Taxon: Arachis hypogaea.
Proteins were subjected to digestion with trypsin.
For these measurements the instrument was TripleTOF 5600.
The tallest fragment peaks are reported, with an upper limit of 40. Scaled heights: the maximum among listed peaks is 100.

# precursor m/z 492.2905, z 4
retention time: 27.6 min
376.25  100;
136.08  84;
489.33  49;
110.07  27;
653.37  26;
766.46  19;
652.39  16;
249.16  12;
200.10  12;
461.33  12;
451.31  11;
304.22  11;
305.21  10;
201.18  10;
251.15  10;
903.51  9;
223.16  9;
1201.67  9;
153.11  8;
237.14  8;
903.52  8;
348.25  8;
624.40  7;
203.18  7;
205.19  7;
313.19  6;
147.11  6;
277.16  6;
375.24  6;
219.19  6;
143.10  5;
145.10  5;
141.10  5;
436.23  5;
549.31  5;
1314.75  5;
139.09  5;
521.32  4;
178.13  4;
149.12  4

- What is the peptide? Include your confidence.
  (+304.21)-ALYLAQVHLSDK(+304.21)
Posterior probability: 0.99

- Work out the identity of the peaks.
  m/z 451.31: y1
m/z 653.37: y3
m/z 766.46: y4
m/z 903.52: y5
m/z 1201.67: y8
m/z 1314.75: y9
m/z 376.25: b1
m/z 489.33: b2
m/z 652.39: b3
m/z 549.31: y2-NH3
m/z 348.25: a1
m/z 461.33: a2
m/z 624.40: a3
m/z 200.10: internal-AQ
m/z 223.16: internal-HL-CO
m/z 237.14: internal-VH
m/z 249.16: internal-LY-CO
m/z 251.15: internal-HL
m/z 277.16: internal-LY
m/z 313.19: internal-LAQ
m/z 436.23: internal-AQVH
m/z 110.07: H immonium
m/z 136.08: Y immonium
m/z 305.21: cleaved tag

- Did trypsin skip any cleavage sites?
  No.

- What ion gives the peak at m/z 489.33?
  The ion observed at m/z 489.33 is b2. It represents the first 2 residues (AL), charge 1+.